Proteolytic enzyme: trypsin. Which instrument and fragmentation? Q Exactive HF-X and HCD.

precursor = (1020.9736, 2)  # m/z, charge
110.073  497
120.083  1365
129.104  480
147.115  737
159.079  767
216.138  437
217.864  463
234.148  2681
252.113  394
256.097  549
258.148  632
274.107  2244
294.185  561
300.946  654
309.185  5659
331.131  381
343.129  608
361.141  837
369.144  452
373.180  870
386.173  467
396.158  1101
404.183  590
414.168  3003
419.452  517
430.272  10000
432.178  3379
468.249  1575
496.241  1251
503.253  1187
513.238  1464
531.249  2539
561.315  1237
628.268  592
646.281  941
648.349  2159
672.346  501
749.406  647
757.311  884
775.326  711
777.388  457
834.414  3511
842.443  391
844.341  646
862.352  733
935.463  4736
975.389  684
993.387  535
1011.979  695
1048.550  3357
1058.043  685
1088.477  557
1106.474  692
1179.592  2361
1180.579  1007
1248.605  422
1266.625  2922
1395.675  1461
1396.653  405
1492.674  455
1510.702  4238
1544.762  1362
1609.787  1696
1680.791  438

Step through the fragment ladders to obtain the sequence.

With a charge of 2+, the precursor at m/z 1020.9736 amounts to 2039.933 Da as a neutral molecule.

The y series goes from the C-terminus, and its starting value is water plus a proton (19.018):
y1 147.115: +128.097 = K
y2 234.148: +87.033 = S
y4 430.272: +196.124 = possibly P + V (order not shown)
y5 561.315: +131.043 = M
y6 648.349: +87.034 = S
y7 777.388: +129.039 = E
y8 834.414: +57.026 = G
y9 935.463: +101.049 = T
y10 1048.550: +113.087 = L/I
y11 1179.592: +131.042 = M
y12 1266.625: +87.033 = S
y13 1395.675: +129.050 = E
y14 1510.702: +115.027 = D
Going from the last y ion to the whole peptide (MH+): 530.24 = an unresolved gap

b ladder as read from the N-terminus, with a proton (1.007) as the base:
b2 159.079: +158.072 = possibly A + S, or G + T (order not shown)
b3 274.107: +115.028 = D
b4 361.141: +87.034 = S
b5 432.178: +71.037 = A
b6 531.249: +99.071 = V
b7 646.281: +115.032 = D
b8 775.326: +129.045 = E
b9 862.352: +87.026 = S
b11 1106.474: +244.122 = possibly F + P, or L/I + M (order not shown)

Partial sequence: [158.072]DSAVDESMLTGESM[196.124]SK. L stands for leucine or isoleucine, which have the same mass.

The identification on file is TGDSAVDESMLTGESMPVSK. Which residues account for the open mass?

TG weighs 158.069, for the gap of 158.072.
PV weighs 196.121, for the gap of 196.124.
Total: 2039.903 Da calculated, 2039.933 Da from the precursor.

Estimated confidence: near certain, 99%
Annotated peaks: y1-H2O at 129.10; y1 at 147.12; b2 at 159.08; y2-H2O at 216.14; y2 at 234.15; b3-H2O at 256.10; int. SAV at 258.15; b3 at 274.11; int. GDSA at 331.13; b4-H2O at 343.13; b4 at 361.14; int. DSAV at 373.18; a5 at 404.18; b5-H2O at 414.17; y4 at 430.27; b5 at 432.18; a6 at 503.25; b6-H2O at 513.24; b6 at 531.25; y5 at 561.32; b7-H2O at 628.27; b7 at 646.28; y6 at 648.35; b8-H2O at 757.31; b8 at 775.33; y7 at 777.39; y8 at 834.41; b9-H2O at 844.34; b9 at 862.35; y9 at 935.46; b10-H2O at 975.39; y10 at 1048.55; b11-H2O at 1088.48; b11 at 1106.47; y11 at 1179.59; y12-H2O at 1248.61; y12 at 1266.63; y13 at 1395.68; y14-H2O at 1492.67; y14 at 1510.70